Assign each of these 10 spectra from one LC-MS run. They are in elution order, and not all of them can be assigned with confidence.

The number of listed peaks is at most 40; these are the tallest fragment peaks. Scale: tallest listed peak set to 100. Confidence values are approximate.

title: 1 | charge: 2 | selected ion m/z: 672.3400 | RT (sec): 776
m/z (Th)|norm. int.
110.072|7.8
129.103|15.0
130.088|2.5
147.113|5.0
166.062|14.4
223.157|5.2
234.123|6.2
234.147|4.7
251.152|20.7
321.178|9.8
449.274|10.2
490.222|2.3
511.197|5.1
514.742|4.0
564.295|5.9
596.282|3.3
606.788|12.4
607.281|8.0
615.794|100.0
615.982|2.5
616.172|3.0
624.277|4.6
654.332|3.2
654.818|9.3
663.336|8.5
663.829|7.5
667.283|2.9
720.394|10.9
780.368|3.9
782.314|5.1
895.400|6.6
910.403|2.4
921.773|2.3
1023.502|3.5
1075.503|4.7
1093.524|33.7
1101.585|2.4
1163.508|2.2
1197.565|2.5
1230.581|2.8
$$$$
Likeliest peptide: IHD[Dehydrated]FEGVDKSSK (confidence 65%) / IHDFE[Dehydrated]GVDKSSK (confidence 25%)
The peaks do not settle the modification site.
Interpreted peaks (top candidate):
mz,ion
147.113,y1
234.147,y2
321.178,y3
449.274,y4
564.295,y5
720.394,y7
1093.524,y10
1230.581,y11
615.794,y11²⁺
251.152,b2
624.277,b5
780.368,b7
895.400,b8
1023.502,b9
1197.565,b11
129.103,y1-H2O
130.088,y1-NH3
1075.503,y10-H2O
606.788,y11-H2O²⁺
607.281,y11-NH3²⁺
223.157,a2
596.282,a5
663.336,precursor-H2O²⁺
663.829,precursor-NH3²⁺
511.197,internal-HD[Dehydrated]FE
110.072,immonium H

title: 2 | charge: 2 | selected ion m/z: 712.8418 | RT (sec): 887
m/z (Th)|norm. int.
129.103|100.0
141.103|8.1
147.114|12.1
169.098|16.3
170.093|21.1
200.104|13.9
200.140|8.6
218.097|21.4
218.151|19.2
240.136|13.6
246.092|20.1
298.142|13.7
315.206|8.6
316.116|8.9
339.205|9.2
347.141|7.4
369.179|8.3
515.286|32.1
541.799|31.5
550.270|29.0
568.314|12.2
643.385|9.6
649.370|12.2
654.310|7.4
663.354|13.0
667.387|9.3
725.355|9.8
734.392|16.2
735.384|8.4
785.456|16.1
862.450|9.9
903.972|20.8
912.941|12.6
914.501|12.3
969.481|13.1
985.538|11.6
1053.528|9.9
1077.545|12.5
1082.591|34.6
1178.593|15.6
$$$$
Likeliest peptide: NMTSQQAISMNAK with an M+1 precursor (confidence 99%)
Mods: none | Backbone bonds with an ion: 8 of 12 | Residues the ladder does not order: N1-M2, S4-Q5, S9-N11
Interpreted peaks:
mz,ion
147.114,y1
218.151,y2
550.270,y5
663.354,y6
734.392,y7
862.450,y8
1077.545,y10
1178.593,y11
246.092,b2
347.141,b3
129.103,y1-H2O
200.140,y2-H2O
218.097,a2

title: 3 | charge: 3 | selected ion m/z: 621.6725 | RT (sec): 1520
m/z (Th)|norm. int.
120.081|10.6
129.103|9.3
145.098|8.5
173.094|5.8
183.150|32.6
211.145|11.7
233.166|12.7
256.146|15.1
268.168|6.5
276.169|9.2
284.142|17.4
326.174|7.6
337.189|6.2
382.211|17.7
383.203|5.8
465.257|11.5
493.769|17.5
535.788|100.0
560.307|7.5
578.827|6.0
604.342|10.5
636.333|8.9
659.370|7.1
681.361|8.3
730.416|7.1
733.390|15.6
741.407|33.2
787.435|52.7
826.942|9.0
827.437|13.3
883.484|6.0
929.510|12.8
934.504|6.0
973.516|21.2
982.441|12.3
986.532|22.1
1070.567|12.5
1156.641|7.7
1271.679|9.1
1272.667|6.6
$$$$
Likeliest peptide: PLGNPIDGLGPVEAKETR (confidence 99%)
Mods: none | Backbone bonds with an ion: 11 of 17 | Residues the ladder does not order: P5-I6, G8-L9, P11-V12, A14-E16, T17-R18
Interpreted peaks:
mz,ion
276.169,y2
604.342,y5
733.390,y6
929.510,y8
465.257,y8²⁺
986.532,y9
493.769,y9²⁺
1156.641,y11
578.827,y11²⁺
1271.679,y12
636.333,y12²⁺
741.407,y14²⁺
826.942,y16²⁺
883.484,y17²⁺
211.145,b2
268.168,b3
382.211,b4
934.504,b10
183.150,a2
326.174,internal-PID
827.437,y16²⁺ isotope

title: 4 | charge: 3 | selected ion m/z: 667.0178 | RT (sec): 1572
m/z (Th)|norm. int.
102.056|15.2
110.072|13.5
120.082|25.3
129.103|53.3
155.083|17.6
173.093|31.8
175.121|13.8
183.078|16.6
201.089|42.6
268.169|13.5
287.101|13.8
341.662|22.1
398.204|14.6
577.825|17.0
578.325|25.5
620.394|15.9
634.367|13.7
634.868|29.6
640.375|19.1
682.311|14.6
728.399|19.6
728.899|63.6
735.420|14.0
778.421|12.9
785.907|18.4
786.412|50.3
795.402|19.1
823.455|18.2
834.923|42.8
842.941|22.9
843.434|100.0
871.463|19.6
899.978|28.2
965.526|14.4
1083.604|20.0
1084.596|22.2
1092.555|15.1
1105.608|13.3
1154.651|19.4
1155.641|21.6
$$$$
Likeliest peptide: EAINDGMIAGYKDGFLRK with an M+1 precursor (confidence 90%) / EAIN[Deamidated]DGMIAGYKDGFLRK (confidence 10%)
A deamidated peptide is hard to tell from a heavier isotope of the unmodified one.
Mods: none | Backbone bonds with an ion: 9 of 17 | Residues the ladder does not order: E1-A2, G6-M7, G10-K12, G14-K18
Interpreted peaks (top candidate):
mz,ion
620.394,y5
735.420,y6
1083.604,y9
1154.651,y10
577.825,y10²⁺
634.367,y11²⁺
728.399,y13²⁺
785.907,y14²⁺
842.941,y15²⁺
201.089,b2
129.103,y1-H2O
183.078,b2-H2O
102.056,a1
173.093,a2
287.101,internal-NDG
120.082,immonium F
578.325,y10²⁺ isotope
634.868,y11²⁺ isotope
728.899,y13²⁺ isotope
786.412,y14²⁺ isotope

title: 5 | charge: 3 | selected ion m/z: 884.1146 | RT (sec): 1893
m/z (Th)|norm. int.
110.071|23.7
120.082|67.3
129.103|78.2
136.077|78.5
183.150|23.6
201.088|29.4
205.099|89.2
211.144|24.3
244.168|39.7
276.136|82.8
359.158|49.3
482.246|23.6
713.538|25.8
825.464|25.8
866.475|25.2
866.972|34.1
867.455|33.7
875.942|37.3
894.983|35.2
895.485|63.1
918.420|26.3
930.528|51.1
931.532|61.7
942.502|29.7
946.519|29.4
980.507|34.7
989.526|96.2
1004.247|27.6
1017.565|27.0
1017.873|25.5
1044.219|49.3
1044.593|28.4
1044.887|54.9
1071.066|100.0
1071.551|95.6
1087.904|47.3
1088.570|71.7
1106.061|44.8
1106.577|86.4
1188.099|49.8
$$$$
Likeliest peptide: FGAYAYSTGPGPHYHLPFPIETVK with an M+1 precursor (confidence 90%)
Mods: none | Backbone bonds with an ion: 6 of 23 | Residues the ladder does not order: F1-G2, A5-T8, P10-L16, P17-K24
Interpreted peaks:
mz,ion
930.528,y8
866.475,y15²⁺
894.983,y16²⁺
1106.061,y20²⁺
205.099,b2
276.136,b3
918.420,b9
129.103,y1-H2O
980.507,y18-NH3²⁺
110.071,immonium H
120.082,immonium F
136.077,immonium Y
866.972,y15²⁺ isotope
895.485,y16²⁺ isotope
931.532,y8 isotope

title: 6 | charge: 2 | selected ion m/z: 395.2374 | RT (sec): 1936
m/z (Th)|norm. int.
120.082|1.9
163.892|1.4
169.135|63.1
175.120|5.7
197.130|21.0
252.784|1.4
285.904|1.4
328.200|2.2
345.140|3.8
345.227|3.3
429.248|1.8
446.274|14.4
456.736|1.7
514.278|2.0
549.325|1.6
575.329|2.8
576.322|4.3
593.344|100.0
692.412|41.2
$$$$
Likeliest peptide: PVFTGIR (confidence 99%)
Mods: none | Backbone bonds with an ion: 5 of 6 | Residues the ladder does not order: G5-I6
Interpreted peaks:
mz,ion
175.120,y1
345.227,y3
446.274,y4
593.344,y5
692.412,y6
197.130,b2
328.200,y3-NH3
429.248,y4-NH3
575.329,y5-H2O
576.322,y5-NH3
169.135,a2
120.082,immonium F

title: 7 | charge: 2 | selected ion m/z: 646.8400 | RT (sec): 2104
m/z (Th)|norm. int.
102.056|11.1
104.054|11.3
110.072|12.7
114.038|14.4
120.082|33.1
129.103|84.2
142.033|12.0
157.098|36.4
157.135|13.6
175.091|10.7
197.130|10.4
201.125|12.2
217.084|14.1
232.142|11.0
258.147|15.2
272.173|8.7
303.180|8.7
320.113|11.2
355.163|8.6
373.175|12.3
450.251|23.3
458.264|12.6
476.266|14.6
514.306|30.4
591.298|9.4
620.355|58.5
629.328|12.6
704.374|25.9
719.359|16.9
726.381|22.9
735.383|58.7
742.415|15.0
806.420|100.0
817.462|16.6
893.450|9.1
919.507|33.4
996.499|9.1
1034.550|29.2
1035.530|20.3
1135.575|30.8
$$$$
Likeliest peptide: GVTDLADGLFAGR with an M+1 precursor (confidence 99%)
Mods: none | Backbone bonds with an ion: 9 of 12 | Residues the ladder does not order: G1-V2, G8-L9, G12-R13
Interpreted peaks:
mz,ion
232.142,y2
303.180,y3
450.251,y4
620.355,y6
735.383,y7
806.420,y8
919.507,y9
1135.575,y11
157.098,b2
258.147,b3
373.175,b4
355.163,b4-H2O
129.103,a2
201.125,internal-VT
217.084,internal-TD
120.082,immonium F

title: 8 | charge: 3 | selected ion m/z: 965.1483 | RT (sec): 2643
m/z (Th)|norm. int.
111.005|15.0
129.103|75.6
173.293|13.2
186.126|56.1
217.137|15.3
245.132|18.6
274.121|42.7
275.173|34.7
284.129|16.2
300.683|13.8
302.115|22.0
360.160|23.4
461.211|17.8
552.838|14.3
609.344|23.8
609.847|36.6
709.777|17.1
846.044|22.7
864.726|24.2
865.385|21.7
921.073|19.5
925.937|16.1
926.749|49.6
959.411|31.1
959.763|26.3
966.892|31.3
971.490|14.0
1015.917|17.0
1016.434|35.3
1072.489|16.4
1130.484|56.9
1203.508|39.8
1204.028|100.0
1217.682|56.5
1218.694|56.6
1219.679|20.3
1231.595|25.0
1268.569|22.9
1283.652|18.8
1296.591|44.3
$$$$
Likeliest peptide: LMDTPDDFTGPVNTGNPGEFTILELAK with an M+1 precursor (confidence 55%) / another sequence or form (confidence 45%)
Interpreted peaks:
mz,ion
1217.682,y11
609.344,y11²⁺
245.132,b2
360.160,b3
461.211,b4
129.103,y1-H2O
217.137,a2
609.847,y11²⁺ isotope
1218.694,y11 isotope

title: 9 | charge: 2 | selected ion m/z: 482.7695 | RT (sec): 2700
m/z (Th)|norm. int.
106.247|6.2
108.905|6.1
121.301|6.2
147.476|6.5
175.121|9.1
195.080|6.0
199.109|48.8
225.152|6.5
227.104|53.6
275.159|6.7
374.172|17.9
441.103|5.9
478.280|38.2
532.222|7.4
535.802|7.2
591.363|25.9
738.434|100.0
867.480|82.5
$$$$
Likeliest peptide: PEFLGFVR (confidence 99%)
Mods: none | Backbone bonds with an ion: 5 of 7 | Residues the ladder does not order: G5-V7
Interpreted peaks:
mz,ion
175.121,y1
478.280,y4
591.363,y5
738.434,y6
867.480,y7
227.104,b2
374.172,b3
199.109,a2

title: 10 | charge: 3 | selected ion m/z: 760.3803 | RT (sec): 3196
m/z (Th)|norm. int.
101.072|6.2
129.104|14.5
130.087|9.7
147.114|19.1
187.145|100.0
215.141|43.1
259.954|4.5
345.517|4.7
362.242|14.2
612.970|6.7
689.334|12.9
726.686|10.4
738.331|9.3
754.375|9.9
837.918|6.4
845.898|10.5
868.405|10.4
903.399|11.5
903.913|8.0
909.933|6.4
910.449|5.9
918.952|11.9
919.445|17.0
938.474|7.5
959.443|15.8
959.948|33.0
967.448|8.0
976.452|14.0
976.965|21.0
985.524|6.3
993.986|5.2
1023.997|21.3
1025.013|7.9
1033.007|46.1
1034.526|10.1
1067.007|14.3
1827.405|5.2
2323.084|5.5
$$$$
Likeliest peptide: TLLDTGFQLLQYLEEDSKK with a calcium ion in place of two protons (+37.947 Da) (unlocalised) (confidence 40%) / another sequence or form (confidence 60%)
Interpreted peaks:
mz,ion
147.114,y1
362.242,y3
868.405,y14²⁺
918.952,y15²⁺
976.452,y16²⁺
1033.007,y17²⁺
215.141,b2
1067.007,b18²⁺
129.104,y1-H2O
130.087,y1-NH3
909.933,y15-H2O²⁺
910.449,y15-NH3²⁺
967.448,y16-H2O²⁺
1023.997,y17-H2O²⁺
187.145,a2
754.375,precursor-H2O³⁺
101.072,immonium Q
919.445,y15²⁺ isotope

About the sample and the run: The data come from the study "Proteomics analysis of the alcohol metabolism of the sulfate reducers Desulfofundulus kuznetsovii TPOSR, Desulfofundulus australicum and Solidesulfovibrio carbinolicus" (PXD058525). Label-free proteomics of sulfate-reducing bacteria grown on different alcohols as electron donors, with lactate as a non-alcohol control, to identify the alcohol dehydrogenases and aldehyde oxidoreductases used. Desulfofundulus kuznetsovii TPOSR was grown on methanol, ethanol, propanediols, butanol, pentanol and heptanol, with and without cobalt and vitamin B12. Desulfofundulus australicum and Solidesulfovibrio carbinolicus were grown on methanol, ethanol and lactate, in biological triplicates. Mid-exponential cells pelleted, sonicated, reduced (DTT), urea-denatured, acrylamide-alkylated, protein aggregation capture on magnetic beads, on-bead trypsin digestion, C8 cleanup; label-free nLC-MS/MS on Orbitrap Exploris 480. Conditions of this sample: material: cells; genotype: wild type; treatment: electron donor: ethanol; dose: 20 mM; medium: sulfate basal medium with cobalt and vitamin B12; time: mid-exponential phase. Protein digestion was performed with trypsin. Run on Orbitrap Exploris 480, fragmented with HCD.